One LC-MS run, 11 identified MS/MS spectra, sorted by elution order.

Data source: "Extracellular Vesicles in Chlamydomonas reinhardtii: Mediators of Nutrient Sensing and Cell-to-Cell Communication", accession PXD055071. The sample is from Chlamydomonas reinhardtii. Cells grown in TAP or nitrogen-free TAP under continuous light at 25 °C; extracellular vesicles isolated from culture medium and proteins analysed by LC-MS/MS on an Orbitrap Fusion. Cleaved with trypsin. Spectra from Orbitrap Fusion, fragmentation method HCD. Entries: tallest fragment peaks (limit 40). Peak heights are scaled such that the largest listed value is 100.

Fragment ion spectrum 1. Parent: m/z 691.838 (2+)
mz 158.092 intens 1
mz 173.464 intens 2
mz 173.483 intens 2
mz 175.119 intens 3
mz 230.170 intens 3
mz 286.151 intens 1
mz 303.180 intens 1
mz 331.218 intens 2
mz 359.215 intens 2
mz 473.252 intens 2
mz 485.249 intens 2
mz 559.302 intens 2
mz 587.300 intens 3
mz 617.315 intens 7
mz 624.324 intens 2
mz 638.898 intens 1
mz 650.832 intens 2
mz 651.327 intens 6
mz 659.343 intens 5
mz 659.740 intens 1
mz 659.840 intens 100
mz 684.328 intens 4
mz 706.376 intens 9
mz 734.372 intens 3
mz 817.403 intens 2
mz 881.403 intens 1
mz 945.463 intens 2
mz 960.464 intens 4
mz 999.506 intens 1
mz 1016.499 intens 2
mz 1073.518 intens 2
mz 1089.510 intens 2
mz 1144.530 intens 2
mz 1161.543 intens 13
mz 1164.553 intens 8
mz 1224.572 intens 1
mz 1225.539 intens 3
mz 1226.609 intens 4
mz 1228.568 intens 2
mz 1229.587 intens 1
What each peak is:
* 158.092 = y1-NH3
* 175.119 = y1
* 230.170 = whole tag
* 286.151 = y3-NH3
* 303.180 = y3
* 331.218 = a1
* 359.215 = b1
* 473.252 = b2
* 485.249 = y5-NH3
* 559.302 = a3
* 587.300 = b3
* 659.840 = p-CH4SO^2
* 706.376 = a4
* 734.372 = b4
* 817.403 = b5-CH4SO
* 881.403 = b5
* 945.463 = b6-CH4SO
* 960.464 = y9-CH4SO
* 1016.499 = b7-CH4SO
* 1073.518 = b8-CH4SO
Candidate: (tmt)-ENNFM(ox)QAGAR [very likely]
PTMs: a TMT 6/10/11-plex tag on the N-terminus and oxidation on M5 | Formula: C54[13C]4H92N17[15N]O19S | Theoretical neutral mass: 1381.6611 Da

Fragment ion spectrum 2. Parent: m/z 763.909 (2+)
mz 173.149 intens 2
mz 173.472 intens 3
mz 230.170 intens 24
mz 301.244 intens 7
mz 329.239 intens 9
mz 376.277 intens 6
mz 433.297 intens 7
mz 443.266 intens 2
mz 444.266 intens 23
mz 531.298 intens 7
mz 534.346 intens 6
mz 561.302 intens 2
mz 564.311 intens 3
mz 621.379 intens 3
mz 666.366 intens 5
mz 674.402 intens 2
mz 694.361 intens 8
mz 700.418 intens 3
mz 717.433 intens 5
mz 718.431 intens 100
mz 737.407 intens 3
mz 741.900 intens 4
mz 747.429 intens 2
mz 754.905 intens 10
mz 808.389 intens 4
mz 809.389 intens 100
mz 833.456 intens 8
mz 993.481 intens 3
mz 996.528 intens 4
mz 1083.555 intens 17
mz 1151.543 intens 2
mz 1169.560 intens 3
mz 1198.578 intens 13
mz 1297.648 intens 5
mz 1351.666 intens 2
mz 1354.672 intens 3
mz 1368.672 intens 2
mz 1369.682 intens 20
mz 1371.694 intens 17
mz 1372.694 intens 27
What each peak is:
* 230.170 = whole tag
* 301.244 = a1
* 329.239 = b1
* 376.277 = y1
* 433.297 = y2
* 444.266 = b2
* 531.298 = b3
* 534.346 = y3
* 621.379 = y4
* 666.366 = a4
* 694.361 = b4
* 700.418 = y5-H2O
* 718.431 = y5
* 754.905 = p-H2O^2
* 809.389 = b5
* 833.456 = y6
* 993.481 = b7
* 996.528 = y7
* 1083.555 = y8
* 1151.543 = b9
* 1198.578 = y9
Candidate: (tmt)-VDSYDPSTGK(tmt) [near certain]
PTMs: a TMT 6/10/11-plex tag on the N-terminus and a TMT 6/10/11-plex tag on K10 | Formula: C61[13C]8H109N13[15N]2O23 | Theoretical neutral mass: 1525.8030 Da

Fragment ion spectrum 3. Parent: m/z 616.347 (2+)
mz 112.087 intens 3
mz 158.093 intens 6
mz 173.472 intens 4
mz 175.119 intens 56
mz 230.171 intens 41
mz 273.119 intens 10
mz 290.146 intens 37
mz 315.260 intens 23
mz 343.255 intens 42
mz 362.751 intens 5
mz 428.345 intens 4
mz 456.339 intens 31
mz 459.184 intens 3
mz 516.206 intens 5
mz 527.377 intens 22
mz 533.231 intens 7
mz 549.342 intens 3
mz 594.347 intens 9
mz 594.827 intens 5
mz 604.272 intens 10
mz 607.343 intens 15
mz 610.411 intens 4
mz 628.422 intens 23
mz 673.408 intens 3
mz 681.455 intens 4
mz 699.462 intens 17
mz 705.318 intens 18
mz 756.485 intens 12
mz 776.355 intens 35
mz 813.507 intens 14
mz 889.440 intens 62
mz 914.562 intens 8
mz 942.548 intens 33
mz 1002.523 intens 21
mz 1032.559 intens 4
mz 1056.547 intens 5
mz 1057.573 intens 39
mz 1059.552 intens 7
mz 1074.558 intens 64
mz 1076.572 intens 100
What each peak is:
* 112.087 = Imm-R-NH3
* 158.093 = y1-NH3
* 175.119 = y1
* 230.171 = whole tag
* 273.119 = y2-NH3
* 290.146 = y2
* 315.260 = a1
* 343.255 = b1
* 428.345 = a2
* 456.339 = b2
* 459.184 = y4-NH3
* 516.206 = y5-NH3
* 527.377 = b3
* 533.231 = y5
* 604.272 = y6
* 607.343 = p-H2O^2
* 610.411 = b4-H2O
* 628.422 = b4
* 681.455 = b5-H2O
* 699.462 = b5
* 705.318 = y7
* 756.485 = b6
* 776.355 = y8
* 813.507 = b7
* 889.440 = y9
* 942.548 = b8
* 1057.573 = b9
Candidate: (tmt)-LLATAGGEDR [near certain]
PTMs: a TMT 6/10/11-plex tag on the N-terminus | Formula: C49[13C]4H91N14[15N]O18 | Theoretical neutral mass: 1230.6771 Da

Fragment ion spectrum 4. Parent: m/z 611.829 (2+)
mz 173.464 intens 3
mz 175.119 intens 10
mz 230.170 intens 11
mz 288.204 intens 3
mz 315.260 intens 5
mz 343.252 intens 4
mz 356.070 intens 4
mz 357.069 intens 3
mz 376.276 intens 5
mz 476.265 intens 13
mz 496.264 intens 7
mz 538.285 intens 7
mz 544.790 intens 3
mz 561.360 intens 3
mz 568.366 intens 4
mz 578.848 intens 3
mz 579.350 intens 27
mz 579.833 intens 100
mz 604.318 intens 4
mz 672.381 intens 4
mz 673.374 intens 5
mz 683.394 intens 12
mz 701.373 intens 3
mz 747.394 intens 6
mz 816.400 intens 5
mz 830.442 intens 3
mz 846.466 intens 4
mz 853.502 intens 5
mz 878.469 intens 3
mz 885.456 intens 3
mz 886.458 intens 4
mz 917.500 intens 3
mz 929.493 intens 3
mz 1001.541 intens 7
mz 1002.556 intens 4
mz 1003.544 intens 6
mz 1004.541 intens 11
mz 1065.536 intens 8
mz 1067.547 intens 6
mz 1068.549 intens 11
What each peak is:
* 175.119 = y1
* 230.170 = whole tag
* 315.260 = a1
* 343.252 = b1
* 476.265 = y4
* 568.366 = b4-CH4SO
* 579.833 = p-CH4SO^2
* 683.394 = b5-CH4SO
* 747.394 = b5
* 816.400 = y8-CH4SO
* 846.466 = b6
* 853.502 = b7-CH4SO
* 917.500 = b7
Candidate: (tmt)-LM(ox)AADVAMR [very likely]
PTMs: a TMT 6/10/11-plex tag on the N-terminus and oxidation on M2 | Formula: C48[13C]4H92N13[15N]O15S2 | Theoretical neutral mass: 1221.6413 Da

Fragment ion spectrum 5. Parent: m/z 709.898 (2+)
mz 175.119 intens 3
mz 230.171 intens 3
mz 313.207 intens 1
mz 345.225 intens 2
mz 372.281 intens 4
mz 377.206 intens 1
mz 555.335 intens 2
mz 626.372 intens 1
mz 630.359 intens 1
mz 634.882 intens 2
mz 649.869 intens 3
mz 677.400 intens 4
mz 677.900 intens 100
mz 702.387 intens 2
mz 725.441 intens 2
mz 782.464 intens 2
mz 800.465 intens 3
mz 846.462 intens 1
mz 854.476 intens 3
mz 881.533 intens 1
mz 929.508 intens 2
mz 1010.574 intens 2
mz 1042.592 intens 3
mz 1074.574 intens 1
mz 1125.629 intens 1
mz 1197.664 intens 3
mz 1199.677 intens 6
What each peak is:
* 175.119 = y1
* 230.171 = whole tag
* 345.225 = y3
* 377.206 = b1
* 555.335 = b3-CH4SO
* 626.372 = b4-CH4SO
* 630.359 = y6
* 677.900 = p-CH4SO^2
* 725.441 = b5-CH4SO
* 782.464 = b6-CH4SO
* 800.465 = y8
* 846.462 = b6
* 881.533 = b7-CH4SO
* 929.508 = y9
* 1010.574 = b8-CH4SO
* 1042.592 = y10
* 1074.574 = b8
Candidate: (tmt)-M(ox)IEAVGVEVAR [very likely]
PTMs: a TMT 6/10/11-plex tag on the N-terminus and oxidation on M1 | Formula: C58[13C]4H108N15[15N]O19S | Theoretical neutral mass: 1417.7802 Da

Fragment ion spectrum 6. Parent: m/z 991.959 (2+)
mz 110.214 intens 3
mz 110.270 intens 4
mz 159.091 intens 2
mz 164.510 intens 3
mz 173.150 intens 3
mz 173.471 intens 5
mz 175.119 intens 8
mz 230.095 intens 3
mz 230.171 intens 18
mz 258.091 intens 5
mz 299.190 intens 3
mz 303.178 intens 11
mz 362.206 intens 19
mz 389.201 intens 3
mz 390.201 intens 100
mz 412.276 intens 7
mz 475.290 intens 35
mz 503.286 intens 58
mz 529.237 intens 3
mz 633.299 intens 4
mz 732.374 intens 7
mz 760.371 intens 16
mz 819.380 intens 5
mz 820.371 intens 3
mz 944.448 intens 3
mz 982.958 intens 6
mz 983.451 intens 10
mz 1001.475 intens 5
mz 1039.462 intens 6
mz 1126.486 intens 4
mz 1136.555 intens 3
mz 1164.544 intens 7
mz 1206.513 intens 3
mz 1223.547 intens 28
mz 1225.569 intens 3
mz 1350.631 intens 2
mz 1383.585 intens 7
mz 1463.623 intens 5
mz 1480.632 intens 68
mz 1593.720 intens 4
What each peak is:
* 159.091 = Imm-W
* 175.119 = y1
* 230.095 = int(PC(cam)-CO)
* 230.171 = whole tag
* 258.091 = int(PC(cam))
* 303.178 = y3
* 362.206 = a1
* 390.201 = b1
* 475.290 = a2
* 503.286 = b2
* 529.237 = y5-NH3
* 633.299 = y6
* 732.374 = a4
* 760.371 = b4
* 819.380 = y7
* 944.448 = b6
* 982.958 = p-H2O^2
* 983.451 = p-NH3^2
* 1001.475 = b7
* 1039.462 = y9
* 1126.486 = y10
* 1164.544 = b8
* 1206.513 = y11-NH3
* 1223.547 = y11
* 1350.631 = b9
* 1383.585 = y12
* 1463.623 = y13-NH3
* 1480.632 = y13
* 1593.720 = y14
Candidate: (tmt)-C(cam)IPC(cam)PSGYWSNEGAR [near certain]
PTMs: a TMT 6/10/11-plex tag on the N-terminus, carbamidomethylation on C1 and carbamidomethylation on C4 | Formula: C82[13C]4H128N23[15N]O26S2 | Theoretical neutral mass: 1981.8978 Da

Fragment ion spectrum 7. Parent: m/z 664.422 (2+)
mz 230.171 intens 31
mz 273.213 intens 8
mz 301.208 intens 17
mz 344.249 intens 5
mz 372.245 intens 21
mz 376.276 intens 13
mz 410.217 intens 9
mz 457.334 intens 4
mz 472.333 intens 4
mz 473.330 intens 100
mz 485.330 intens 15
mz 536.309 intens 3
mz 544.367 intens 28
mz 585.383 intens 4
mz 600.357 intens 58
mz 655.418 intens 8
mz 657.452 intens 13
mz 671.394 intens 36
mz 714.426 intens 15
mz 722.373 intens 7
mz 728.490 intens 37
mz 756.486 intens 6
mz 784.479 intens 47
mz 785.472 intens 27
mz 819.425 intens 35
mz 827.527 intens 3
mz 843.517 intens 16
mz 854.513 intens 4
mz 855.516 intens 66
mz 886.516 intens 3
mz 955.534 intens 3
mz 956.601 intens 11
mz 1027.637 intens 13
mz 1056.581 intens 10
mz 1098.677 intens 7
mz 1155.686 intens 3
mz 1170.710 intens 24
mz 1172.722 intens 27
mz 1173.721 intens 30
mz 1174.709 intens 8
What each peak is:
* 230.171 = whole tag
* 273.213 = a1
* 301.208 = b1
* 344.249 = a2
* 372.245 = b2
* 376.276 = y1
* 457.334 = a3
* 473.330 = y2
* 485.330 = b3
* 544.367 = y3
* 600.357 = b4
* 655.418 = p-H2O^2
* 657.452 = y4
* 671.394 = b5
* 728.490 = y5
* 756.486 = a6
* 784.479 = b6
* 827.527 = a7
* 843.517 = y6
* 855.516 = b7
* 956.601 = y7
* 1027.637 = y8
Candidate: (tmt)-AALDALAPK(tmt) [near certain]
PTMs: a TMT 6/10/11-plex tag on the N-terminus and a TMT 6/10/11-plex tag on K9 | Formula: C55[13C]8H108N12[15N]2O16 | Theoretical neutral mass: 1326.8277 Da

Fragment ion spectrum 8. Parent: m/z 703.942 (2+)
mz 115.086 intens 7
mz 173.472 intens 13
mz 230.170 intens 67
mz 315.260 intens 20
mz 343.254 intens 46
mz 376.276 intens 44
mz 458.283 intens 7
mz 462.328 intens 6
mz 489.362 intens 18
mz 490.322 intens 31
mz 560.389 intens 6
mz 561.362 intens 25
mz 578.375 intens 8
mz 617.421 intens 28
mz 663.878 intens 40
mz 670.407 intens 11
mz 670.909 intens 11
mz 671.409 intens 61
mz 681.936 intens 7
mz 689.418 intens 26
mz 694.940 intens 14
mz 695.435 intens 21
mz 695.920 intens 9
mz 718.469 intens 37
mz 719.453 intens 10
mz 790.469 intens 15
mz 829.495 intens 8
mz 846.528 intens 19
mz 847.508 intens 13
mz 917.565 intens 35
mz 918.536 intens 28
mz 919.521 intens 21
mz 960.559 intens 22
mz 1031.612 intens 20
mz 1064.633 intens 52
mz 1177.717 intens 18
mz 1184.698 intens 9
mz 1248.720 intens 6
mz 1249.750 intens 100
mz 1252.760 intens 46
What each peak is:
* 230.170 = whole tag
* 315.260 = a1
* 343.254 = b1
* 376.276 = y1
* 462.328 = a2
* 489.362 = y2
* 490.322 = b2
* 561.362 = b3
* 617.421 = y4
* 671.409 = b4-H2O
* 689.418 = b4
* 694.940 = p-H2O^2
* 695.435 = p-NH3^2
* 718.469 = y5
* 790.469 = b5
* 829.495 = y6-NH3
* 846.528 = y6
* 917.565 = y7
* 918.536 = b7
* 1031.612 = b8
* 1064.633 = y8
Candidate: (tmt)-LFAQTGALK(tmt) [near certain]
PTMs: a TMT 6/10/11-plex tag on the N-terminus and a TMT 6/10/11-plex tag on K9 | Formula: C60[13C]8H113N13[15N]2O16 | Theoretical neutral mass: 1405.8699 Da

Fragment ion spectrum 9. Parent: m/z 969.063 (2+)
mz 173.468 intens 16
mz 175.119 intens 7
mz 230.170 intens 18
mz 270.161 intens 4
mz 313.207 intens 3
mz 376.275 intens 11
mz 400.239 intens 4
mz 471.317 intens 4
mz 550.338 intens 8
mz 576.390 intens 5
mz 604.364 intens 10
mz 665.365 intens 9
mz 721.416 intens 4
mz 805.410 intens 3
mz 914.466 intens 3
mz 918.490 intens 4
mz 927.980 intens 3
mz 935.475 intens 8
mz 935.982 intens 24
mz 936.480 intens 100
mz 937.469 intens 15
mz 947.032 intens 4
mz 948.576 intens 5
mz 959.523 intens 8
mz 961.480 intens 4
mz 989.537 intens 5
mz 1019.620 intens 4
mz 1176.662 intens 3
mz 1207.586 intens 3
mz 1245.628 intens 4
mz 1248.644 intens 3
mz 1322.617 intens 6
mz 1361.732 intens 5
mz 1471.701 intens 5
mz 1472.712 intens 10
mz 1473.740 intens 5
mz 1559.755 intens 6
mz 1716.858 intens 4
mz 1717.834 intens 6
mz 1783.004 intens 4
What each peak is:
* 230.170 = whole tag
* 376.275 = y1
* 471.317 = b3
* 576.390 = y3
* 805.410 = b6
* 918.490 = b7
* 948.576 = y7
* 989.537 = b8
* 1019.620 = y8
* 1248.644 = b11
* 1361.732 = b12
Candidate: (tmt)-GLASC(cam)SLAGTTLTVK(tmt) [very likely]
PTMs: a TMT 6/10/11-plex tag on the N-terminus, carbamidomethylation on C5 and a TMT 6/10/11-plex tag on K15 | Formula: C78[13C]8H151N19[15N]2O26S | Theoretical neutral mass: 1936.1069 Da

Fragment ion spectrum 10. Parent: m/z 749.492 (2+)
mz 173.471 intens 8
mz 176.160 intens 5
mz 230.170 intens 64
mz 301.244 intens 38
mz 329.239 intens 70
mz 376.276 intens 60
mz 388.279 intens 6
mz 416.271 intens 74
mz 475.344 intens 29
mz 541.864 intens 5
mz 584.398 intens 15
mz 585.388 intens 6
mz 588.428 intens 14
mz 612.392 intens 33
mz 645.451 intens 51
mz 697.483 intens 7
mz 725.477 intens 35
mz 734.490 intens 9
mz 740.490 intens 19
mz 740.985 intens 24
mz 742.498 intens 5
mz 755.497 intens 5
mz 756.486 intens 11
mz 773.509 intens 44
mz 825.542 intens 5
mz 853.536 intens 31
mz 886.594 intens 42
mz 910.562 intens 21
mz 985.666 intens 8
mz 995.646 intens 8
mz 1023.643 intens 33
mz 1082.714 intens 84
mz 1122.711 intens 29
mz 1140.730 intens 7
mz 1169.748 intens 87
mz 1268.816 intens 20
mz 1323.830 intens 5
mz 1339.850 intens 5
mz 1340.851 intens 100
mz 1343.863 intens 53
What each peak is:
* 230.170 = whole tag
* 301.244 = a1
* 329.239 = b1
* 376.276 = y1
* 388.279 = a2
* 416.271 = b2
* 475.344 = y2
* 541.864 = y8^2
* 584.398 = a4
* 588.428 = y3
* 612.392 = b4
* 645.451 = y4
* 697.483 = a5
* 725.477 = b5
* 740.490 = p-H2O^2
* 740.985 = p-NH3^2
* 756.486 = y5-NH3
* 773.509 = y5
* 825.542 = a6
* 853.536 = b6
* 886.594 = y6
* 910.562 = b7
* 985.666 = y7
* 995.646 = a8
* 1023.643 = b8
* 1082.714 = y8
* 1122.711 = b9
* 1169.748 = y9
Candidate: (tmt)-VSPVLQGLVK(tmt) [near certain]
PTMs: a TMT 6/10/11-plex tag on the N-terminus and a TMT 6/10/11-plex tag on K10 | Formula: C64[13C]8H126N14[15N]2O17 | Theoretical neutral mass: 1496.9696 Da

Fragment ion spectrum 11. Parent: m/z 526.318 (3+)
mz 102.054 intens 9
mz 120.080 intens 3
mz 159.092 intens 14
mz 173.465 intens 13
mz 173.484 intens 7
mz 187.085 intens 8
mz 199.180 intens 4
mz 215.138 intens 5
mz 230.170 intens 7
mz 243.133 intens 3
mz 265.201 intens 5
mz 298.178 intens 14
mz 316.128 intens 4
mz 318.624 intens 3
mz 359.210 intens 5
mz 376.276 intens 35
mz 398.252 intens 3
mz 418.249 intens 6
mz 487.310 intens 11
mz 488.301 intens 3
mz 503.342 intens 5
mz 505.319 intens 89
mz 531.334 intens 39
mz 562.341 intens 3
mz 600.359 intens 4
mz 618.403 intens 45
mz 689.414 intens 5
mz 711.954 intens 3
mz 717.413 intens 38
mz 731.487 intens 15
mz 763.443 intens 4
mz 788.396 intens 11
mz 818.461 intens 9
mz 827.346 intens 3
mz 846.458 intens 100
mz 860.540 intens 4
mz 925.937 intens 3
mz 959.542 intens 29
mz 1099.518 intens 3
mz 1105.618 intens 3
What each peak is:
* 102.054 = Imm-E
* 159.092 = Imm-W
* 215.138 = int(TL)
* 230.170 = whole tag
* 243.133 = int(EL)
* 316.128 = int(WE)
* 376.276 = y1
* 418.249 = b2
* 487.310 = y2-H2O
* 503.342 = a3
* 505.319 = y2
* 531.334 = b3
* 618.403 = y3
* 717.413 = b4
* 731.487 = y4
* 818.461 = a5
* 846.458 = b5
* 959.542 = b6
Candidate: (tmt)-STLWELLEK(tmt) [near certain]
PTMs: a TMT 6/10/11-plex tag on the N-terminus and a TMT 6/10/11-plex tag on K9 | Formula: C68[13C]8H123N13[15N]2O20 | Theoretical neutral mass: 1575.9278 Da